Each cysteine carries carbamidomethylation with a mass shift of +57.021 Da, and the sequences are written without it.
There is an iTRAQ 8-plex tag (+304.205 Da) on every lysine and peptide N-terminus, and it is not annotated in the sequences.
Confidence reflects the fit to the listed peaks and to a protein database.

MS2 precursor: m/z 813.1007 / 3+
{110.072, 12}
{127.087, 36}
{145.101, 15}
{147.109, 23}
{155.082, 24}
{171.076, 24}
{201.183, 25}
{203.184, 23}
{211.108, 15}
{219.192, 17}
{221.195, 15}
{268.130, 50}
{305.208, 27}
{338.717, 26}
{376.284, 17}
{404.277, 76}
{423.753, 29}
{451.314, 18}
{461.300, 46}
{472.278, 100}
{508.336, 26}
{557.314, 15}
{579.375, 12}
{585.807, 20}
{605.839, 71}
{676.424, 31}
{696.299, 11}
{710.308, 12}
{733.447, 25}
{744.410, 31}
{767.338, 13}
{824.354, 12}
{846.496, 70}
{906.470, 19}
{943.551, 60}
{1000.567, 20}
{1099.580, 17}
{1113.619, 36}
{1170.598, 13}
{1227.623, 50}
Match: VGP(ox)P(ox)GPSGNAGPP(ox)GPP(ox)GPAGK, 0.70; else another sequence or form, 0.30
Measured neutral mass: 2436.280 Da
Identified fragments: 127.087 -> internal-GP-CO; 155.082 -> internal-GP; 171.076 -> internal-GP(ox); 211.108 -> internal-PP(ox); 268.130 -> internal-P(ox)GP; 338.717 -> y4++; 376.284 -> a1; 404.277 -> b1; 423.753 -> y6++; 451.314 -> y1; 461.300 -> b2; 472.278 -> y7++; 508.336 -> y2; 557.314 -> y9++; 579.375 -> y3; 605.839 -> y10++; 676.424 -> y4; 733.447 -> y5; 744.410 -> b5; 846.496 -> y6; 943.551 -> y7; 1000.567 -> y8; 1099.580 -> b9; 1113.619 -> y9; 1170.598 -> b10; 1227.623 -> b11

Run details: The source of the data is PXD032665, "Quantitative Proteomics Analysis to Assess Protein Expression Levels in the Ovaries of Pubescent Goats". Species sampled: Capra hircus. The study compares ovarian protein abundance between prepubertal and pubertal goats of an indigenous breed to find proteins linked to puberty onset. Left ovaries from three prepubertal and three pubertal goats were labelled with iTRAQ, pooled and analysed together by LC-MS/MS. Sample conditions: strain: Anhui white goat; material: ovary; itraq mix: prepubertal and pubertal ovaries. Cleavage enzyme: trypsin. The mass spectrometer used for acquisition was Q Exactive HF.